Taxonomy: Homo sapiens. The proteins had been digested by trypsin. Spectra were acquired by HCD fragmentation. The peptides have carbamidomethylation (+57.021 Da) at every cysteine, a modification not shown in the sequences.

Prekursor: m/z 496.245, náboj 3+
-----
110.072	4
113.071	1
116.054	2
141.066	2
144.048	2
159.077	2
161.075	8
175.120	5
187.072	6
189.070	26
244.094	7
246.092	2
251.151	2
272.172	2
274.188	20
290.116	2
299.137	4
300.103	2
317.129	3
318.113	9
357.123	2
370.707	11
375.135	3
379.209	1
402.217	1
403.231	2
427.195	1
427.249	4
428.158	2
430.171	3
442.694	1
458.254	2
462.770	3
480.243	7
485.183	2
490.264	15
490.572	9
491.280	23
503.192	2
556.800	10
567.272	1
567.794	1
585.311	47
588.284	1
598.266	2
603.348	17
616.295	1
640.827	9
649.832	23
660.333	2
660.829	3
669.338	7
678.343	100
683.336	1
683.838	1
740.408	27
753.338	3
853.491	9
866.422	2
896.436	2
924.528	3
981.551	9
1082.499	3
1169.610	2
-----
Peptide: MGQ(deam)GMGAIHLSEVR
Assignment confidence: almost certain
Also possible: nothing close
Mods: deamidation on Q3 | Formula: C61H103N19O20S2 | Monoisotopic mass: 1485.7068 Da | Intensity explained: 89% | Backbone bonds with an ion: 13 of 13 | Protein: Lysyl oxidase homolog 3 (LOXL3, P58215) | Taxon: Homo sapiens | Precursor neutral mass: 1485.713 Da | Order not shown by the fragments: none
Peak labels: y13++ at 678.343, y11++ at 585.311, y6+ at 740.408, b2+ at 189.070, y9++ at 491.280, y12++ at 649.832, y2+ at 274.188, y5+ at 603.348, y4+ at 490.264, y6++ at 370.707, y10++ at 556.800, y12-H2O++ at 640.827, y7+ at 853.491, precursor-NH3+++ at 490.572, b3+ at 318.113, y9+ at 981.551, a2+ at 161.075, y13-H2O++ at 669.338, internal-GQ(deam)G at 244.094, internal-GQ(deam) at 187.072, y1+ at 175.120, y7++ at 427.249, immonium H at 110.072, internal-GMGA at 317.129, y8++ at 462.770, b4+ at 375.135, y8+ at 924.528, y3+ at 403.231, b4-H2O+ at 357.123, internal-GQ(deam)-CO at 159.077, b3-H2O+ at 300.103, internal-GMG at 246.092, a3+ at 290.116, internal-IH at 251.151, b12-H2O++ at 598.266, y11+ at 1169.610, b9++ at 442.694, internal-GAIH at 379.209